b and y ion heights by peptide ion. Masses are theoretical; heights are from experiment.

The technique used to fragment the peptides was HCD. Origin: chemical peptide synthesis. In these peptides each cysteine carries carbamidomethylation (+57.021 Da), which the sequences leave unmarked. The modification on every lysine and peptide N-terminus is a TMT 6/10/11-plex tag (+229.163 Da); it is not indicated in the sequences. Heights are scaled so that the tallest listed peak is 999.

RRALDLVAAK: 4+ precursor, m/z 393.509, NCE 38
<pre>
271.69 (rel. int. 10) [b2^2]
281.18 (rel. int. 579) [b5^3]
307.21 (rel. int. 10) [b3^2]
318.87 (rel. int. 20) [b6^3]
363.75 (rel. int. 50) [b4^2]
376.28 (rel. int. 310) [y1]
386.27 (rel. int. 10) [b1]
421.26 (rel. int. 999) [b5^2]
447.31 (rel. int. 280) [y2]
477.81 (rel. int. 150) [b6^2]
518.35 (rel. int. 220) [y3]
527.34 (rel. int. 50) [b7^2]
562.86 (rel. int. 10) [b8^2]
</pre>

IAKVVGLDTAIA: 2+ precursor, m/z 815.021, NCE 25
<pre>
203.14 (rel. int. 10) [y2]
343.25 (rel. int. 20) [b1]
414.29 (rel. int. 10) [b2]
513.86 (rel. int. 10) [b6^2]
570.40 (rel. int. 50) [b7^2]
627.91 (rel. int. 280) [b8^2]
678.44 (rel. int. 150) [b9^2]
713.96 (rel. int. 679) [b10^2]
770.50 (rel. int. 999) [b11^2]
870.62 (rel. int. 20) [b4]
969.69 (rel. int. 20) [b5]
1139.79 (rel. int. 10) [b7]
1286.79 (rel. int. 10) [y11]
</pre>

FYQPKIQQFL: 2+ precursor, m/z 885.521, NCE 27
<pre>
377.24 (rel. int. 310) [b1]
535.29 (rel. int. 50) [y4]
540.30 (rel. int. 180) [b2]
561.84 (rel. int. 100) [b5^2]
618.38 (rel. int. 210) [b6^2]
668.36 (rel. int. 539) [b3]
682.41 (rel. int. 480) [b7^2]
746.44 (rel. int. 899) [b8^2]
819.97 (rel. int. 999) [b9^2]
1102.68 (rel. int. 529) [y7]
1230.74 (rel. int. 110) [y8]
1235.76 (rel. int. 90) [b6]
1363.81 (rel. int. 40) [b7]
1393.80 (rel. int. 90) [y9]
</pre>

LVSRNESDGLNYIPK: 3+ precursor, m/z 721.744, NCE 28
<pre>
237.17 (rel. int. 70) [y2^2]
293.71 (rel. int. 10) [y3^2]
343.25 (rel. int. 30) [b1]
376.28 (rel. int. 100) [y1]
442.32 (rel. int. 20) [b2]
464.77 (rel. int. 70) [b6^2]
473.33 (rel. int. 999) [y2]
508.29 (rel. int. 20) [b7^2]
565.80 (rel. int. 859) [b8^2]
586.41 (rel. int. 90) [y3]
594.31 (rel. int. 50) [b9^2]
650.86 (rel. int. 80) [b10^2]
707.88 (rel. int. 400) [b11^2]
749.48 (rel. int. 60) [y4]
789.41 (rel. int. 509) [b12^2]
845.95 (rel. int. 380) [b13^2]
861.45 (rel. int. 20) [y13^2]
863.52 (rel. int. 30) [y5]
894.48 (rel. int. 10) [b14^2]
1033.62 (rel. int. 120) [y7]
1130.60 (rel. int. 20) [b8]
1300.71 (rel. int. 10) [b10]
1414.75 (rel. int. 20) [b11]
</pre>

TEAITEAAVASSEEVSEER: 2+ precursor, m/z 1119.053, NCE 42
<pre>
175.12 (rel. int. 829) [y1]
304.16 (rel. int. 340) [y2]
331.22 (rel. int. 360) [b1]
433.20 (rel. int. 60) [y3]
460.26 (rel. int. 999) [b2]
520.24 (rel. int. 100) [y4]
531.30 (rel. int. 929) [b3]
619.30 (rel. int. 210) [y5]
644.38 (rel. int. 460) [b4]
745.43 (rel. int. 210) [b5]
748.35 (rel. int. 150) [y6]
874.47 (rel. int. 310) [b6]
945.51 (rel. int. 310) [b7]
1016.55 (rel. int. 190) [b8]
1115.61 (rel. int. 70) [b9]
1122.49 (rel. int. 80) [y10]
1292.60 (rel. int. 60) [y12]
1363.63 (rel. int. 80) [y13]
1593.72 (rel. int. 70) [y15]
</pre>

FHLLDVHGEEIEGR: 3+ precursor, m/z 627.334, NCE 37
<pre>
175.12 (rel. int. 150) [y1]
232.14 (rel. int. 130) [y2]
257.65 (rel. int. 40) [b2^2]
314.19 (rel. int. 70) [b3^2]
361.18 (rel. int. 20) [y3]
370.74 (rel. int. 20) [b4^2]
377.24 (rel. int. 80) [b1]
428.25 (rel. int. 280) [b5^2]
463.72 (rel. int. 310) [y8^2]
474.27 (rel. int. 50) [y4]
513.25 (rel. int. 30) [y9^2]
514.30 (rel. int. 280) [b2]
546.31 (rel. int. 20) [b7^2]
570.77 (rel. int. 10) [y10^2]
574.82 (rel. int. 40) [b8^2]
603.31 (rel. int. 100) [y5]
627.38 (rel. int. 999) [b3]
639.35 (rel. int. 30) [b9^2]
703.87 (rel. int. 30) [b10^2]
732.35 (rel. int. 80) [y6]
740.47 (rel. int. 60) [b4]
789.37 (rel. int. 609) [y7]
855.49 (rel. int. 370) [b5]
926.43 (rel. int. 130) [y8]
954.56 (rel. int. 100) [b6]
1140.53 (rel. int. 40) [y10]
1253.61 (rel. int. 30) [y11]
</pre>

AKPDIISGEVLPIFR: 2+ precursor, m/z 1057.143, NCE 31
<pre>
175.12 (rel. int. 285) [y1]
301.21 (rel. int. 143) [b1]
532.32 (rel. int. 285) [y4]
658.47 (rel. int. 999) [b2]
734.94 (rel. int. 285) [b10^2]
744.48 (rel. int. 285) [y6]
791.48 (rel. int. 285) [b11^2]
870.54 (rel. int. 714) [b4]
907.04 (rel. int. 285) [y14^2]
1017.57 (rel. int. 143) [y9]
1130.66 (rel. int. 143) [y10]
1243.74 (rel. int. 714) [y11]
1369.81 (rel. int. 143) [b9]
1455.82 (rel. int. 856) [y13]
1581.96 (rel. int. 285) [b11]
</pre>

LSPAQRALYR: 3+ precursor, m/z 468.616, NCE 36
<pre>
175.12 (rel. int. 669) [y1]
338.18 (rel. int. 160) [y2]
339.71 (rel. int. 40) [y5^2]
343.25 (rel. int. 220) [b1]
403.74 (rel. int. 30) [y6^2]
430.29 (rel. int. 999) [b2]
439.25 (rel. int. 10) [y7^2]
441.77 (rel. int. 240) [b6^2]
451.27 (rel. int. 180) [y3]
477.29 (rel. int. 210) [b7^2]
487.78 (rel. int. 170) [y8^2]
522.30 (rel. int. 460) [y4]
527.34 (rel. int. 20) [b3]
531.30 (rel. int. 290) [y9^2]
533.83 (rel. int. 390) [b8^2]
598.38 (rel. int. 370) [b4]
615.36 (rel. int. 280) [b9^2]
726.43 (rel. int. 70) [b5]
974.55 (rel. int. 20) [y8]
1061.59 (rel. int. 10) [y9]
1066.66 (rel. int. 10) [b8]
</pre>

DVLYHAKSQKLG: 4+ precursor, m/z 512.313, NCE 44
<pre>
189.12 (rel. int. 10) [y2]
345.20 (rel. int. 649) [b1]
429.24 (rel. int. 80) [b5^2]
442.95 (rel. int. 20) [y8^3]
444.27 (rel. int. 929) [b2]
458.27 (rel. int. 30) [b8^3]
464.76 (rel. int. 20) [b6^2]
500.96 (rel. int. 10) [b9^3]
546.38 (rel. int. 120) [y3]
557.35 (rel. int. 999) [b3]
559.87 (rel. int. 220) [y6^2]
595.39 (rel. int. 390) [y7^2]
643.39 (rel. int. 10) [b7^2]
663.92 (rel. int. 110) [y8^2]
674.44 (rel. int. 50) [y4]
720.41 (rel. int. 460) [b4]
745.45 (rel. int. 30) [y9^2]
761.47 (rel. int. 120) [y5]
857.47 (rel. int. 20) [b5]
</pre>

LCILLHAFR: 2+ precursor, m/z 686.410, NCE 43
<pre>
175.12 (rel. int. 500) [y1]
322.19 (rel. int. 240) [y2]
343.25 (rel. int. 340) [b1]
393.22 (rel. int. 170) [y3]
435.27 (rel. int. 60) [y7^2]
490.30 (rel. int. 170) [b6^2]
503.28 (rel. int. 579) [b2]
525.82 (rel. int. 50) [b7^2]
530.28 (rel. int. 180) [y4]
599.35 (rel. int. 20) [b8^2]
616.37 (rel. int. 639) [b3]
643.37 (rel. int. 130) [y5]
729.45 (rel. int. 999) [b4]
756.45 (rel. int. 130) [y6]
842.54 (rel. int. 759) [b5]
869.54 (rel. int. 100) [y7]
979.60 (rel. int. 50) [b6]
1029.57 (rel. int. 250) [y8]
1050.63 (rel. int. 20) [b7]
</pre>

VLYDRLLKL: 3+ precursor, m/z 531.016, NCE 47
<pre>
132.10 (rel. int. 50) [y1]
329.24 (rel. int. 999) [b1]
436.32 (rel. int. 330) [y5^2]
438.76 (rel. int. 220) [b5^2]
442.32 (rel. int. 939) [b2]
489.36 (rel. int. 769) [y2]
575.36 (rel. int. 70) [y7^2]
602.44 (rel. int. 500) [y3]
605.39 (rel. int. 340) [b3]
631.91 (rel. int. 60) [y8^2]
715.53 (rel. int. 270) [y4]
720.41 (rel. int. 500) [b4]
1262.80 (rel. int. 60) [y8]
</pre>

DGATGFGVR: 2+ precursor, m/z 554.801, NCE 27
<pre>
175.12 (rel. int. 999) [y1]
274.19 (rel. int. 20) [y2]
331.21 (rel. int. 50) [y3]
345.20 (rel. int. 649) [b1]
402.22 (rel. int. 40) [b2]
473.26 (rel. int. 100) [b3]
535.30 (rel. int. 60) [y5]
574.30 (rel. int. 80) [b4]
631.32 (rel. int. 110) [b5]
636.35 (rel. int. 50) [y6]
707.38 (rel. int. 30) [y7]
764.40 (rel. int. 240) [y8]
778.39 (rel. int. 130) [b6]
835.41 (rel. int. 280) [b7]
934.48 (rel. int. 250) [b8]
</pre>

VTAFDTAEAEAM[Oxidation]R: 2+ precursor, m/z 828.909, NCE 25
<pre>
175.12 (rel. int. 220) [y1]
322.15 (rel. int. 20) [y2]
329.24 (rel. int. 999) [b1]
393.19 (rel. int. 400) [y3]
430.29 (rel. int. 290) [b2]
501.32 (rel. int. 320) [b3]
505.22 (rel. int. 30) [y9^2]
522.23 (rel. int. 40) [y4]
593.27 (rel. int. 270) [y5]
648.39 (rel. int. 170) [b4]
722.31 (rel. int. 40) [y6]
763.42 (rel. int. 929) [b5]
864.47 (rel. int. 80) [b6]
894.40 (rel. int. 470) [y8]
935.50 (rel. int. 70) [b7]
1009.43 (rel. int. 70) [y9]
1064.55 (rel. int. 180) [b8]
1135.58 (rel. int. 40) [b9]
1156.49 (rel. int. 60) [y10]
1264.63 (rel. int. 150) [b10]
1328.58 (rel. int. 110) [y12]
1335.66 (rel. int. 20) [b11]
</pre>